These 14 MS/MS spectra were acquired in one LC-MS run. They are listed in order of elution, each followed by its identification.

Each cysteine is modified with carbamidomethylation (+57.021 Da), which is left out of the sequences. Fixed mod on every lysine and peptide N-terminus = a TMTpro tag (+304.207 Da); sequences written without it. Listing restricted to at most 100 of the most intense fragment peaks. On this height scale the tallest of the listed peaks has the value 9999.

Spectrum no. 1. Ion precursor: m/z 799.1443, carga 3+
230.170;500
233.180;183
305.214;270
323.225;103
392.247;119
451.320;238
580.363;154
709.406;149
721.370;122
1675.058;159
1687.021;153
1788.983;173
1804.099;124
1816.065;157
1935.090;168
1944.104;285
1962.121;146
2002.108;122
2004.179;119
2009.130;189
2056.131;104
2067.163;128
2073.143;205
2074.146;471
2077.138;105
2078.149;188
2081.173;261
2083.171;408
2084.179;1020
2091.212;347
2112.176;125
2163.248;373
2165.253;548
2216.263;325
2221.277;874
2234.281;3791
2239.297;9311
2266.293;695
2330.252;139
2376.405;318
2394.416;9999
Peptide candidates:
1) SAEETKKEEK, probability 90%
Backbone bonds with an ion: 6 of 9
Matched peaks: intact tag (305.214) | b1 (392.247) | y1 (451.320) | y2 (580.363) | y3 (709.406) | b4 (721.370) | y6 (1675.058) | b7 (1687.021) | y7 (1804.099) | b8 (1816.065) | y9 (2004.179)

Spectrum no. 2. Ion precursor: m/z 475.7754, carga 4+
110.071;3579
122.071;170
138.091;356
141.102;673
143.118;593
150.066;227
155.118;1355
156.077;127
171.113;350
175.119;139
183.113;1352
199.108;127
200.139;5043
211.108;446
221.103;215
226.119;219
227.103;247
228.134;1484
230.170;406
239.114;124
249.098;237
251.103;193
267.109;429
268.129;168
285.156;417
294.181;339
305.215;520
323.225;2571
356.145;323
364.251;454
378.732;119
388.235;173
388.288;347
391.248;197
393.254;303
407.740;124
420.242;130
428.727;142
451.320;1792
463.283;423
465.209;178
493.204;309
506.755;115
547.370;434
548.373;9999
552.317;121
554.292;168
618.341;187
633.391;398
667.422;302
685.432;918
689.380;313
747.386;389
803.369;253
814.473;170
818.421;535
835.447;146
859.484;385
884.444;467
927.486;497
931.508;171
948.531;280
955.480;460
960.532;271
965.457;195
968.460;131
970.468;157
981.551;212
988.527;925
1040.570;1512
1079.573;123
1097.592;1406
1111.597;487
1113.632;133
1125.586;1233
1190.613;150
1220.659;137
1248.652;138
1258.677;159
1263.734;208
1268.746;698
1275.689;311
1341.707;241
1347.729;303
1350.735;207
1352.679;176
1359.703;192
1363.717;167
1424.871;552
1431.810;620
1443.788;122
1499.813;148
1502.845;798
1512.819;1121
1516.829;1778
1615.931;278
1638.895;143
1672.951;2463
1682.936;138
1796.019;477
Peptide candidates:
1) NLGLASPEEHPK, probability 90%
Backbone bonds with an ion: 5 of 11
Matched peaks: immonium H (110.071) | intact tag (305.215) | int(PEE) (356.145) | y4^2 (407.740) | y1 (451.320) | int(PEEH) (493.204) | y2 (548.373) | y3-H2O (667.422) | y3 (685.432) | y4 (814.473) | y6 (1040.570) | y10-H2O (1350.735)

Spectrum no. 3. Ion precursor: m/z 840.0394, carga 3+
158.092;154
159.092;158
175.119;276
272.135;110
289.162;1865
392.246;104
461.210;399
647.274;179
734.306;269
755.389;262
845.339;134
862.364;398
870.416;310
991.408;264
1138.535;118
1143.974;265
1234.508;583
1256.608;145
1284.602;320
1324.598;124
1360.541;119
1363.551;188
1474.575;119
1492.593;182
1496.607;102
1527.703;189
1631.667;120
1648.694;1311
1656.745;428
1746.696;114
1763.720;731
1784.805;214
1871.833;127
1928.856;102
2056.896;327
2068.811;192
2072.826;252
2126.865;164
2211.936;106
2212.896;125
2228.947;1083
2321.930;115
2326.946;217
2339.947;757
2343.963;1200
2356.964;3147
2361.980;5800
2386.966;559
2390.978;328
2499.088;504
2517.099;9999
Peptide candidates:
1) SFSEDREEGWEQSGEGDGGR, probability 99%
Backbone bonds with an ion: 14 of 19
Matched peaks: y1-NH3 (158.092) | immonium W (159.092) | y1 (175.119) | y3-NH3 (272.135) | y3 (289.162) | b1 (392.246) | y5 (461.210) | y7 (647.274) | y8 (734.306) | b4 (755.389) | y9-NH3 (845.339) | y9 (862.364) | b5 (870.416) | y10 (991.408) | b7-NH3 (1138.535) | y12 (1234.508) | a8 (1256.608) | b8 (1284.602) | b9-NH3 (1324.598) | y13 (1363.551) | y14-H2O (1474.575) | y14 (1492.593) | b10 (1527.703) | y15-NH3 (1631.667) | y15 (1648.694) | b11 (1656.745) | y16-NH3 (1746.696) | y16 (1763.720) | b12 (1784.805) | b13 (1871.833) | b14 (1928.856) | y19 (2126.865) | b17-H2O (2211.936) | b19-NH3 (2326.946)

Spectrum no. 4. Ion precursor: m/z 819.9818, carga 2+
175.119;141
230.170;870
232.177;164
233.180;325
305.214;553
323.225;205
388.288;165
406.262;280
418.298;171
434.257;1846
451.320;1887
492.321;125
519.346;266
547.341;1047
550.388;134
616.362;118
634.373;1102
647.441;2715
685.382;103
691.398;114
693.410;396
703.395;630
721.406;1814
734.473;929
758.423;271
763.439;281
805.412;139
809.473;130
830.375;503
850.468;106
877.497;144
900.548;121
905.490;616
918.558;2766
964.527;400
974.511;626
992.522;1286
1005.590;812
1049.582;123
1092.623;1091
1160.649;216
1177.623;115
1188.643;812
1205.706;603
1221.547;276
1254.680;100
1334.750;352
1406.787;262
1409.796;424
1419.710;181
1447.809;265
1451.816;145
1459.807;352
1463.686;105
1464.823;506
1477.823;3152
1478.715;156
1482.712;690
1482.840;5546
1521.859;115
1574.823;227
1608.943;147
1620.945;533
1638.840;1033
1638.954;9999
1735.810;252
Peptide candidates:
1) EISSPSSPVK, probability 99%
Backbone bonds with an ion: 8 of 9
Matched peaks: intact tag (305.214) | a1 (406.262) | b1 (434.257) | y1 (451.320) | a2 (519.346) | b2 (547.341) | y2 (550.388) | b3-H2O (616.362) | b3 (634.373) | y3 (647.441) | a4 (693.410) | b4-H2O (703.395) | b4 (721.406) | y4 (734.473) | a6 (877.497) | y6-H2O (900.548) | b6 (905.490) | y6 (918.558) | a7 (964.527) | b7-H2O (974.511) | b7 (992.522) | y7 (1005.590) | y8 (1092.623) | a9 (1160.649) | b9 (1188.643) | y9 (1205.706) | precursor (1638.954)

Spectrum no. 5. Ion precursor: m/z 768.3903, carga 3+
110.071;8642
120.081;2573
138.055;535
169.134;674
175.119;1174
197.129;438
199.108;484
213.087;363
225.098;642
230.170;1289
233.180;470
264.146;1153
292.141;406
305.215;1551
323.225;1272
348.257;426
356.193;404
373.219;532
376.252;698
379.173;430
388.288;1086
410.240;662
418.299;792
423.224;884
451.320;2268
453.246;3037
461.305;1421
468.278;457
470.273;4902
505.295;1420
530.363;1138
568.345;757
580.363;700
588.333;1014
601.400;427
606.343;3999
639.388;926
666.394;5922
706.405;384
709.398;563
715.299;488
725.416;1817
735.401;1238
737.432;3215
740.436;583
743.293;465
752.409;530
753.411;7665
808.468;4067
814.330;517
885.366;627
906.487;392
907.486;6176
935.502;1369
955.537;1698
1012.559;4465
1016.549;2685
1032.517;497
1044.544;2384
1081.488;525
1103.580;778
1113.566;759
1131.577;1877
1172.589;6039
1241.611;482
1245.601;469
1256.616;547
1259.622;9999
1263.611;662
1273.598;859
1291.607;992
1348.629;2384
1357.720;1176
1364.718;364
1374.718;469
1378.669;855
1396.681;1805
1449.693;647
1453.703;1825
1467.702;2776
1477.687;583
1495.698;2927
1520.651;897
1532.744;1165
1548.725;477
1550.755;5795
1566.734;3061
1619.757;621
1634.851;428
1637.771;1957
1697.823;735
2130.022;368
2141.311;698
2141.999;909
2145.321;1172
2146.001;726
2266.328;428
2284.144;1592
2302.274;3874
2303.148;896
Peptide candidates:
1) AETFPGHSCGFAAPVPPTR, probability 99%
Backbone bonds with an ion: 16 of 18
Matched peaks: immonium H (110.071) | immonium F (120.081) | int(PV-CO) (169.134) | y1 (175.119) | int(PV) (197.129) | int(PT) (199.108) | int(HS) (225.098) | int(PGH) (292.141) | intact tag (305.215) | a1 (348.257) | y3-NH3 (356.193) | y3 (373.219) | b1 (376.252) | int(PGHS) (379.173) | y4-NH3 (453.246) | y4 (470.273) | b2 (505.295) | b3-H2O (588.333) | b3 (606.343) | y6 (666.394) | a4 (725.416) | b4-H2O (735.401) | y7 (737.432) | b4 (753.411) | y8 (808.468) | b6 (907.486) | y9 (955.537) | y10 (1012.559) | a7 (1016.549) | b7 (1044.544) | a8 (1103.580) | b8-H2O (1113.566) | b8 (1131.577) | y11 (1172.589) | y12-H2O (1241.611) | y12 (1259.622) | a9 (1263.611) | b9-H2O (1273.598) | b9 (1291.607) | b10 (1348.629) | y13-H2O (1378.669) | y13 (1396.681) | y14 (1453.703) | a11 (1467.702) | b11-H2O (1477.687) | b11 (1495.698) | y15-H2O (1532.744) | b12-H2O (1548.725) | y15 (1550.755) | b12 (1566.734) | b13-H2O (1619.757) | b13 (1637.771) | y16 (1697.823) | precursor (2303.148)

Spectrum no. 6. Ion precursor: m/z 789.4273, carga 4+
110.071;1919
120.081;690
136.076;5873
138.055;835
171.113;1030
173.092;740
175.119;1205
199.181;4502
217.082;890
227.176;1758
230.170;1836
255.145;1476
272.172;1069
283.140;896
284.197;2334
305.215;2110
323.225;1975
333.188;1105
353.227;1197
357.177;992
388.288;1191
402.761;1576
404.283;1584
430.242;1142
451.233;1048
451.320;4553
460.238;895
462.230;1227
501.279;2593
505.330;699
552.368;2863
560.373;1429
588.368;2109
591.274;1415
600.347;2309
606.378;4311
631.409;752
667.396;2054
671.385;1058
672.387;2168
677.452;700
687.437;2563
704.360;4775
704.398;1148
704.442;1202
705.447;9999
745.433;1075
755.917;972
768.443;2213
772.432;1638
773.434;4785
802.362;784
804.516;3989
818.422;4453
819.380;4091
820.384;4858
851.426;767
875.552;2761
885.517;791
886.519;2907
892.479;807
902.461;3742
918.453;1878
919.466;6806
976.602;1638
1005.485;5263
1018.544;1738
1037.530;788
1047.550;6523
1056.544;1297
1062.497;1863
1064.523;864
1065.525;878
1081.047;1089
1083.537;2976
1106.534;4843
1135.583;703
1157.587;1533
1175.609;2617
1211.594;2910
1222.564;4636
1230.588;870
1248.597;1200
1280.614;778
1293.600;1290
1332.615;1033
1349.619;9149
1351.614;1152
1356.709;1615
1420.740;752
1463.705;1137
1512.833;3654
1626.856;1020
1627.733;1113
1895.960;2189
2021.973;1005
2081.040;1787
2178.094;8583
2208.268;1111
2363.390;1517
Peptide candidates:
1) VTTVVATPGQGPDRPQEVSYTDTK, probability 99%
Backbone bonds with an ion: 12 of 23
Matched peaks: immonium Y (136.076) | int(PGQ) (283.140) | intact tag (305.215) | int(QEV) (357.177) | b1 (404.283) | y1 (451.320) | b2 (505.330) | y2 (552.368) | b3-H2O (588.368) | b3 (606.378) | y3 (667.396) | a4 (677.452) | b4-H2O (687.437) | b4 (705.447) | y4 (768.443) | b5 (804.516) | b6 (875.552) | b7 (976.602) | y6 (1018.544) | y17-H2O^2 (1081.047) | y9-H2O (1356.709)

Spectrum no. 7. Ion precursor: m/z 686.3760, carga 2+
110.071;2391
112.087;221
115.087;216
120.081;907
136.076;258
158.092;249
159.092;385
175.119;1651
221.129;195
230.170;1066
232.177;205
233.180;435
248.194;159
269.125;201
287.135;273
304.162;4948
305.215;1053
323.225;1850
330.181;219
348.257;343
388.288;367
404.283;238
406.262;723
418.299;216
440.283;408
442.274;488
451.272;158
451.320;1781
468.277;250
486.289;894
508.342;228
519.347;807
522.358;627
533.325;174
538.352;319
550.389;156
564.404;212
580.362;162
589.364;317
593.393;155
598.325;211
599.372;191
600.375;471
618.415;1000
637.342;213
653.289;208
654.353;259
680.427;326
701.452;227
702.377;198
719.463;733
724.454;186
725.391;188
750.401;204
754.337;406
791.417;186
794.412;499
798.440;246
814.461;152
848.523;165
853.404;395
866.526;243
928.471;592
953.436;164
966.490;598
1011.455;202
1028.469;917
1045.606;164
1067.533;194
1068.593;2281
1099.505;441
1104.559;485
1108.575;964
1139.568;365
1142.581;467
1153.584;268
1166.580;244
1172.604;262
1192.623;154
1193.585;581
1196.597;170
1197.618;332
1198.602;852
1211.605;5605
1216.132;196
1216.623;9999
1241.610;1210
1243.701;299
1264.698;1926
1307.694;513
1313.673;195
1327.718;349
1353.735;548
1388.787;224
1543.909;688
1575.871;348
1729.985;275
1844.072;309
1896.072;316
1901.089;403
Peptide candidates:
1) TLVTFSDER, probability 99%
Backbone bonds with an ion: 7 of 8
Matched peaks: immonium R-NH3 (112.087) | immonium F (120.081) | y1-NH3 (158.092) | y1 (175.119) | y2-NH3 (287.135) | y2 (304.162) | intact tag (305.215) | b1 (406.262) | b2 (519.347) | b3 (618.415) | y5 (653.289) | b4-H2O (701.452) | b4 (719.463) | y6 (754.337) | b5-H2O (848.523) | y7 (853.404) | b5 (866.526) | y8 (966.490) | b7 (1068.593)

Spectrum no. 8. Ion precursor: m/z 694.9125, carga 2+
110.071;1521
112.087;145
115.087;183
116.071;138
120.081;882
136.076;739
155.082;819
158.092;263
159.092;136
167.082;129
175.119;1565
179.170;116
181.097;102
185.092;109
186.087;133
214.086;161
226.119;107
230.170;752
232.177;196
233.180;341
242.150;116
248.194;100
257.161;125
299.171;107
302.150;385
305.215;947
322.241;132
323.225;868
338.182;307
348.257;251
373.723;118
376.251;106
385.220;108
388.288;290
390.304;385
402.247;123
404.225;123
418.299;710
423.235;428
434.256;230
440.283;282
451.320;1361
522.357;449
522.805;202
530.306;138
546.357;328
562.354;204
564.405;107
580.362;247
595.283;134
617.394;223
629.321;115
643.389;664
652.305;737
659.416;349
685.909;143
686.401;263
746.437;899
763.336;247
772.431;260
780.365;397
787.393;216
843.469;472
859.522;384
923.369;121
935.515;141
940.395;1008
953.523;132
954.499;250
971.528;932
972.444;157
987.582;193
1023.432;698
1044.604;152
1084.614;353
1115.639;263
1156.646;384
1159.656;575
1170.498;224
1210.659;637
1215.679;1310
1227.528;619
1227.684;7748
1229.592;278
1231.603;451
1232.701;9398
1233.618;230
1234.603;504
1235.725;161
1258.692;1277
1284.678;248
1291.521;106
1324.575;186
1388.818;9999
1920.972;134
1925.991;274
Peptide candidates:
1) LQAELQGAVR, probability 90%
Backbone bonds with an ion: 9 of 9
Matched peaks: immonium R-NH3 (112.087) | y1-NH3 (158.092) | y1 (175.119) | y2-NH3 (257.161) | intact tag (305.215) | y4-NH3 (385.220) | a1 (390.304) | y4 (402.247) | b1 (418.299) | y5 (530.306) | b2 (546.357) | b3 (617.394) | y6 (643.389) | precursor-H2O^2 (685.909) | precursor-NH3^2 (686.401) | b4 (746.437) | y7 (772.431) | y8 (843.469) | b5 (859.522) | y9-H2O (953.523) | y9-NH3 (954.499) | y9 (971.528) | b6 (987.582) | b7 (1044.604) | b8 (1115.639) | precursor (1388.818)

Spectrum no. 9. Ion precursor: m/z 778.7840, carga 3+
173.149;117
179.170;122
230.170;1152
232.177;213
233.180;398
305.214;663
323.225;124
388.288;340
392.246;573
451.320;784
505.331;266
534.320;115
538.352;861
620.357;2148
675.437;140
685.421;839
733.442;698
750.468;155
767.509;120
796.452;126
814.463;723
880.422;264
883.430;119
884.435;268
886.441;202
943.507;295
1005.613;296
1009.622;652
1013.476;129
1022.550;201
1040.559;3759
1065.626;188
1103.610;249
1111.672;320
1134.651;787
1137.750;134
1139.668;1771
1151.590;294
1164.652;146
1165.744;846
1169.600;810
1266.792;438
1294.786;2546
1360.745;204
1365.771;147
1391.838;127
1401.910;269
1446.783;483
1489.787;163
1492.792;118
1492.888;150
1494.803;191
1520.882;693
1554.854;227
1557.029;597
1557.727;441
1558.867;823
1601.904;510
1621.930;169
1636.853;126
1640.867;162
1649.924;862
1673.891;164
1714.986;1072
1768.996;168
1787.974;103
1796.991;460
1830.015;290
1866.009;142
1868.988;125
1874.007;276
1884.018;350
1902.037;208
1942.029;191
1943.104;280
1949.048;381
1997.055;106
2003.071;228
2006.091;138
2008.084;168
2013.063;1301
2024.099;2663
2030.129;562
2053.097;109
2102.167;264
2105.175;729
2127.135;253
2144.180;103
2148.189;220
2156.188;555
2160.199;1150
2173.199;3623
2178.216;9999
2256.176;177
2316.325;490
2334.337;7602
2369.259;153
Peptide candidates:
1) SLDIKEPEEFSK, probability 99%
Backbone bonds with an ion: 11 of 11
Matched peaks: intact tag (305.214) | b1 (392.246) | y1 (451.320) | b2 (505.331) | y2 (538.352) | b3 (620.357) | int(IKE) (675.437) | y3 (685.421) | b4 (733.442) | y4-H2O (796.452) | y4 (814.463) | y5 (943.507) | y6-H2O (1022.550) | y6 (1040.559) | a5 (1137.750) | y7-H2O (1151.590) | b5 (1165.744) | y7 (1169.600) | a6 (1266.792) | b6 (1294.786) | b7 (1391.838) | a8 (1492.888) | b8 (1520.882) | y8 (1601.904) | a9 (1621.930) | b9 (1649.924) | y9 (1714.986) | a10 (1768.996) | b10 (1796.991) | y10 (1830.015) | b11-H2O (1866.009) | b11 (1884.018) | y11 (1943.104) | precursor (2334.337)

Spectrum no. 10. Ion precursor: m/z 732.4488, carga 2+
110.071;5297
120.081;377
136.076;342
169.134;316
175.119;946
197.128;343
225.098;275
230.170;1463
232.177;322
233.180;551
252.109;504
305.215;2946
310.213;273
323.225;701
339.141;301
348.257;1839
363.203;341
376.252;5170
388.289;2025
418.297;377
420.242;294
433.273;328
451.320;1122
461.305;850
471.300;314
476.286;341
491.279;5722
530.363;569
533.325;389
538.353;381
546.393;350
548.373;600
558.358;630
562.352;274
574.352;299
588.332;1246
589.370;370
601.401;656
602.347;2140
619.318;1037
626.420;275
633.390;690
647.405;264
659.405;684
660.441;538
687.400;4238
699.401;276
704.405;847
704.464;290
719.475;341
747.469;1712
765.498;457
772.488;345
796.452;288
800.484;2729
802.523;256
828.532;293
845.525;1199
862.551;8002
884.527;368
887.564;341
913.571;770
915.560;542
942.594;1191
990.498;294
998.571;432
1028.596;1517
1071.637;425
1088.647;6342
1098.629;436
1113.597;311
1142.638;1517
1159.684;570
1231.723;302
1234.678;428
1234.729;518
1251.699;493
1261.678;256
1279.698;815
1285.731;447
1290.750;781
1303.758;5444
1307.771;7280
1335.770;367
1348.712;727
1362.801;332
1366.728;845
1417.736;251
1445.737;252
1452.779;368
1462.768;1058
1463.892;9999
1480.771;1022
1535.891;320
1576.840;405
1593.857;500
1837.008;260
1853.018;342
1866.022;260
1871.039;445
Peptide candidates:
1) APEPPPALIVR, probability 98%
Backbone bonds with an ion: 5 of 10
Matched peaks: y1 (175.119) | intact tag (305.215) | a1 (348.257) | int(PPPA) (363.203) | b1 (376.252) | int(PPPAL) (476.286) | a3 (574.352) | int(PPPALI) (589.370) | b3 (602.347) | b4 (699.401) | y7 (765.498) | b5 (796.452) | y8-NH3 (845.525) | y8 (862.551) | y10 (1088.647) | precursor (1463.892)

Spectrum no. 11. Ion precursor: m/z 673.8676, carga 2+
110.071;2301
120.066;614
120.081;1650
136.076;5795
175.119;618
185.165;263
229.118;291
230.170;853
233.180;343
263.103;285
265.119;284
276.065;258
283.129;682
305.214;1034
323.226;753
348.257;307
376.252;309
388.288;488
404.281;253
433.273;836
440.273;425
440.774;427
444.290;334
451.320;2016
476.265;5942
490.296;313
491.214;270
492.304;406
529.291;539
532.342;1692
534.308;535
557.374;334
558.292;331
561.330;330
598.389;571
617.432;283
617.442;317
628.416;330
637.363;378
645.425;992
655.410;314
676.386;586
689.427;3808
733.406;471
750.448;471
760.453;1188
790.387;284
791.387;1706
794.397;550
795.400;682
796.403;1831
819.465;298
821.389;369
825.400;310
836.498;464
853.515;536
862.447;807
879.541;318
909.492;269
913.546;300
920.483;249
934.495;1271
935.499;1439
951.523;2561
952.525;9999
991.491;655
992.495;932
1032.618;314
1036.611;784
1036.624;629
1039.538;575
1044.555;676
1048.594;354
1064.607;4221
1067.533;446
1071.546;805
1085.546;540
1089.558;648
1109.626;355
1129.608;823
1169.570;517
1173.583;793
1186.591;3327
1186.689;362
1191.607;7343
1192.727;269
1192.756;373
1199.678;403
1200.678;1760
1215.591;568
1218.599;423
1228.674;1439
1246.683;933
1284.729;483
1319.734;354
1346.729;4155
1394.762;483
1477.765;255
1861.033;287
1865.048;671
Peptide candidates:
1) RIDFDLYT, probability 95%
Backbone bonds with an ion: 5 of 7
Matched peaks: y1 (120.066) | immonium F (120.081) | immonium Y (136.076) | y2-H2O (265.119) | y2 (283.129) | intact tag (305.214) | b5^2 (476.265) | int(IDFD) (491.214) | b2-NH3 (557.374) | b3 (689.427) | b4-NH3 (819.465) | b4 (836.498) | b5-NH3 (934.495) | b5-NH3 13C (935.499) | b5 (951.523) | a6 (1036.611) | b6 (1064.607) | precursor (1346.729)

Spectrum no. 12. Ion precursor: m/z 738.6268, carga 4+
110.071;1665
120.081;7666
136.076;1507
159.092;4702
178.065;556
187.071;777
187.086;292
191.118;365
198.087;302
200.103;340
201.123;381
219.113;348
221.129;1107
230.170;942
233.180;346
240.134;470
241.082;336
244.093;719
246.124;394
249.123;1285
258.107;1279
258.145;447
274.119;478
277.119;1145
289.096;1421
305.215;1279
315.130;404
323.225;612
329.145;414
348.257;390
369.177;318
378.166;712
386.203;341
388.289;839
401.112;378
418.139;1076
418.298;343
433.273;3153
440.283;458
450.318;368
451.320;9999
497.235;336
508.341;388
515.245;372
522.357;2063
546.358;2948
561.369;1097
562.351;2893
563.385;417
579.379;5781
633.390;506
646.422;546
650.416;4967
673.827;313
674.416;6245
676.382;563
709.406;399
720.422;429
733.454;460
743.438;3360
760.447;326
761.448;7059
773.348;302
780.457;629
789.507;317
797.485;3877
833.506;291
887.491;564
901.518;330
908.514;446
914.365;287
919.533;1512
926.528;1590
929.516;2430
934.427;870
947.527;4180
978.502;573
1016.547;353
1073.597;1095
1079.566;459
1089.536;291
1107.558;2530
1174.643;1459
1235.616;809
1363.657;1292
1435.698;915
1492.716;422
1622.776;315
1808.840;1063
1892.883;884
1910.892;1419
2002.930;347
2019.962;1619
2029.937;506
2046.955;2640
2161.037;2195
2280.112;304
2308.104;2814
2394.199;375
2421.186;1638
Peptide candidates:
1) QLQSWCQEAGEGVTFEFAQK, probability 99%
Backbone bonds with an ion: 16 of 19
Matched peaks: immonium F (120.081) | immonium W (159.092) | int(GE) (187.071) | int(FA-CO) (191.118) | int(AQ) (200.103) | int(VT) (201.123) | int(FA) (219.113) | int(TF-CO) (221.129) | int(GVT-H2O) (240.134) | int(GEG) (244.093) | int(SW-CO) (246.124) | int(TF) (249.123) | int(QE) (258.107) | int(GVT) (258.145) | int(SW) (274.119) | int(FE) (277.119) | int(CQ) (289.096) | intact tag (305.215) | int(AGEG) (315.130) | int(QEA) (329.145) | int(TFE) (378.166) | int(CQE) (418.139) | b1 (433.273) | y1 (451.320) | b2 (546.358) | y2-H2O (561.369) | y2-NH3 (562.351) | y2 (579.379) | y3-NH3 (633.390) | a3 (646.422) | y3 (650.416) | b3 (674.416) | a4 (733.454) | b4-H2O (743.438) | b4 (761.448) | y4-NH3 (780.457) | y4 (797.485) | y5-H2O (908.514) | a5 (919.533) | y5 (926.528) | b5-H2O (929.516) | b5 (947.527) | y6 (1073.597) | a6 (1079.566) | b6 (1107.558) | y7 (1174.643) | b7 (1235.616) | b9 (1435.698) | b10 (1492.716)

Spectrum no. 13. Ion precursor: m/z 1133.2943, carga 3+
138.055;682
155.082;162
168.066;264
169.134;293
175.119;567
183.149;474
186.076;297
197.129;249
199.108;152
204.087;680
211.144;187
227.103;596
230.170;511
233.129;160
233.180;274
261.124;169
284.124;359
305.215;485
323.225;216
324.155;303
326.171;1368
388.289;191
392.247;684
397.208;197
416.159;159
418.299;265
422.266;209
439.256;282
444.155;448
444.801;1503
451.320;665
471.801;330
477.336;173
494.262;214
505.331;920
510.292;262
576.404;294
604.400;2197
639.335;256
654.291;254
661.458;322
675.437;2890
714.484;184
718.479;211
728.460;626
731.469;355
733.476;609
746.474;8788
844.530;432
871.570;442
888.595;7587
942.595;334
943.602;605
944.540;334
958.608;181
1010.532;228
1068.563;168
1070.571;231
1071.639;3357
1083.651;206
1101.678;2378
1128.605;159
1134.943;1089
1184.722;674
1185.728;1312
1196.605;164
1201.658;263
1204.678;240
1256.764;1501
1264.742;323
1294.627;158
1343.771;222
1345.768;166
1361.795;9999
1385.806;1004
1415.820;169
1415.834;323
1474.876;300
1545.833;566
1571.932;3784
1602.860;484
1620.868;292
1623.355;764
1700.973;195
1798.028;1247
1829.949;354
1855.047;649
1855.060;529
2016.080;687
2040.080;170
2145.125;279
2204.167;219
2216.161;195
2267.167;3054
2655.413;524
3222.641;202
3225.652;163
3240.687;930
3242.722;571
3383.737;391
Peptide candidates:
1) SLVAAPVEIAECGPEPIPYPDPALKR, probability 90%
Backbone bonds with an ion: 10 of 25
Matched peaks: y1 (175.119) | int(GPE) (284.124) | intact tag (305.215) | int(PEP) (324.155) | int(PVE) (326.171) | b1 (392.247) | int(APVE) (397.208) | int(PVEI) (439.256) | int(ECGP) (444.155) | y5^2 (444.801) | a2 (477.336) | int(PDPAL) (494.262) | b2 (505.331) | int(PVEIA) (510.292) | a3 (576.404) | b3 (604.400) | int(PVEIAE) (639.335) | b4 (675.437) | int(PALK) (714.484) | a5 (718.479) | b5-H2O (728.460) | b5 (746.474) | y5-NH3 (871.570) | y5 (888.595) | b7 (942.595) | b8 (1071.639) | y7-NH3 (1083.651) | b9 (1184.722) | y9-NH3 (1343.771)

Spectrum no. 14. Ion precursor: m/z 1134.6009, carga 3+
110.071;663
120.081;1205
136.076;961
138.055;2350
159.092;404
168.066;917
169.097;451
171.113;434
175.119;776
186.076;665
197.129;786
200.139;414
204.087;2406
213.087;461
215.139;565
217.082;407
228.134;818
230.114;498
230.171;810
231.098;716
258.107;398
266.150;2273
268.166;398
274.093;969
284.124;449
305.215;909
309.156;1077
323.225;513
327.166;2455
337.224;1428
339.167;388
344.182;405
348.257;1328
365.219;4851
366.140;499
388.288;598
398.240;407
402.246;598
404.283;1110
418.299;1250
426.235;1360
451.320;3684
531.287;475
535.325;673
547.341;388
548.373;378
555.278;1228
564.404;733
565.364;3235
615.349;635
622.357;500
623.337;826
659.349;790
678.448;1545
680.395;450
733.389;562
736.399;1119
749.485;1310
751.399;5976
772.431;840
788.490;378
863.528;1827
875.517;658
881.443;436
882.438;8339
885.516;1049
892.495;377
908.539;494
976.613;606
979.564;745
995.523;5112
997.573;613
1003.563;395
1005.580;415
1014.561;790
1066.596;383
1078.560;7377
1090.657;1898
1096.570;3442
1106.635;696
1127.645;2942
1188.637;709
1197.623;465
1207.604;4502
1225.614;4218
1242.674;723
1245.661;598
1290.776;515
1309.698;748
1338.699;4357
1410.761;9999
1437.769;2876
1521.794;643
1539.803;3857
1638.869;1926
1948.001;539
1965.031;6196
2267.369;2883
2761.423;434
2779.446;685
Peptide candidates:
1) VMSEMLTELVPTQVEPADLELLQELNR, probability 99%
Backbone bonds with an ion: 22 of 26
Matched peaks: int(PA) (169.097) | y1 (175.119) | int(VP) (197.129) | int(QV-CO) (200.139) | int(TE-H2O) (213.087) | int(LT) (215.139) | int(SE) (217.082) | int(QV) (228.134) | int(TQ) (230.114) | int(TE) (231.098) | int(QE) (258.107) | y4^2 (266.150) | int(PAD) (284.124) | intact tag (305.215) | int(PTQ-H2O) (309.156) | int(PTQ) (327.166) | int(LTE) (344.182) | y3 (402.246) | b1 (404.283) | int(VPTQ) (426.235) | y4 (531.287) | b2 (535.325) | int(PTQVE) (555.278) | b3 (622.357) | y5 (659.349) | b4-H2O (733.389) | b4 (751.399) | y6 (772.431) | b5 (882.438) | y7 (885.516) | b6 (995.523) | y8 (1014.561) | b7-H2O (1078.560) | b7 (1096.570) | y9 (1127.645) | a8 (1197.623) | b8-H2O (1207.604) | b8 (1225.614) | y10 (1242.674) | b9 (1338.699) | y12 (1410.761) | b10 (1437.769) | y13-H2O (1521.794) | y13 (1539.803) | y14 (1638.869) | y17-NH3 (1948.001) | y17 (1965.031)

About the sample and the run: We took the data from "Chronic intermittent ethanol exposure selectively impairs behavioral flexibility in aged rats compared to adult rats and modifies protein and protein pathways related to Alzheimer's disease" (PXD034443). The sample was obtained from Rattus norvegicus. The sample: material: hippocampus; time: young adult (8 weeks old at start); tmt mix: ethanol gavage and water gavage rats; fraction: 1. The peptides result from digestion with trypsin. Note that the instrument was Q Exactive HF.